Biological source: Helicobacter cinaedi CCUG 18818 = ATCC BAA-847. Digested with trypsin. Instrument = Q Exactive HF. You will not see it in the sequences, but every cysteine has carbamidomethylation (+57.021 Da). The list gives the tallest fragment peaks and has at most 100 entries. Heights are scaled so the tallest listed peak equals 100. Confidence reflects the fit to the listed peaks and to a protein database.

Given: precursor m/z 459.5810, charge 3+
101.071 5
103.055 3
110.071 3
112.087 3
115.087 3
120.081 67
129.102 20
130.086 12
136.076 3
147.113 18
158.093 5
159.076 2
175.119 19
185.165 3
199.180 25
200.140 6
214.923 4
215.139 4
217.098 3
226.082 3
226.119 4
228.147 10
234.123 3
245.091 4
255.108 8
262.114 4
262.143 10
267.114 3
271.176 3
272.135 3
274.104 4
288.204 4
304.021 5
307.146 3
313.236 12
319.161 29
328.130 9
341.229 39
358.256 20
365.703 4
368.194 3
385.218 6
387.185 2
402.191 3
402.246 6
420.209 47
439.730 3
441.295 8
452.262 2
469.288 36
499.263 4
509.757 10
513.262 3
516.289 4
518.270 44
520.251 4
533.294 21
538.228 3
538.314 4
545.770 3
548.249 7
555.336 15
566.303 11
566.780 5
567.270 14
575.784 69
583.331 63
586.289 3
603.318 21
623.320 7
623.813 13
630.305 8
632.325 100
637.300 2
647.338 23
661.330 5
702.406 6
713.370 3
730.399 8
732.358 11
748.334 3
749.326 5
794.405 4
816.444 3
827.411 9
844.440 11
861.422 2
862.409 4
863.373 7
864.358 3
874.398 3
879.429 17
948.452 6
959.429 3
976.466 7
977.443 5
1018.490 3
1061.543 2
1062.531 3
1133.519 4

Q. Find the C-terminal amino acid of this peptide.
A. R, that is, arginine.

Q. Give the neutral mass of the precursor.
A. Taking the proton mass 1.00728 off the m/z and then multiplying by 3 gives 1375.721 Da.

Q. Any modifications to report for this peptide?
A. Nope.

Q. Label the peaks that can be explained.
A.
y(10)++	632.325
y(9)++	575.784
Imm-F	120.081
y(8)++	518.270
a(2)	199.180
y(5)	603.318
y(1)	175.119
y(7)	879.429
y(9)-NH3++	567.270
y(10)-NH3++	623.813
y(6)	732.358
y(8)-NH3++	509.757
y(10)-H2O++	623.320
int(DRFE)	548.249
y(3)-NH3	385.218
y(3)	402.246
y(9)-H2O++	566.780
y(1)-NH3	158.093
int(RFES)	520.251
y(4)	516.289
y(2)	288.204
y(4)-NH3	499.263
y(7)-NH3	862.409
y(2)-NH3	271.176
int(DR)	272.135
y(5)-NH3	586.289
Imm-R-NH3	112.087
y(7)-H2O	861.422

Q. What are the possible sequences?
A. IIDRFESNNLR - 99%

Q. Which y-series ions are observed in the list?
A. y1, y2, y3, y4, y5, y6, y7, y8, y9 and y10.

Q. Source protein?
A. Nucleoside diphosphate kinase (ndk, A0AAI8MPC8), residues 21 to 31.